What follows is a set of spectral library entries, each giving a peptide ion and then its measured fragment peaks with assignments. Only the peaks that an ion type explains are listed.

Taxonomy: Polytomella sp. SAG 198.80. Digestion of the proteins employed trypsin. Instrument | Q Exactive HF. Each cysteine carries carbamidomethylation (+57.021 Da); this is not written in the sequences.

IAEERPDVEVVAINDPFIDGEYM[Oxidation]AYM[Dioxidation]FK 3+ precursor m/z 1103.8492
217.13 21 internal PF-CO
245.13 38 internal PF
294.18 18 y2
299.17 11 internal AIN
343.16 17 internal IND
358.21 10 internal PFI
360.15 12 internal DPF
414.20 18 internal AIND
457.21 44 y3
473.24 32 internal DPFI
520.26 84 b9++
569.79 133 b10++
599.31 35 b5
619.32 53 b11++
620.27 73 y4
691.31 100 y5
774.34 89 y6-CH4SO
811.39 50 b7
830.36 26 y13++
838.35 30 y6
937.41 101 y7-CH4SO
1001.41 151 y7
1039.51 603 b9
1123.47 177 y9-CH4SO
1138.57 646 b10
1187.47 286 y9
1302.49 407 y10
1308.68 677 b12
1351.58 208 y11-CH4SO
1393.76 160 a13
1415.56 214 y11
1421.74 124 b13
1650.83 999 b15
1659.70 378 y13
Confidence: 0.90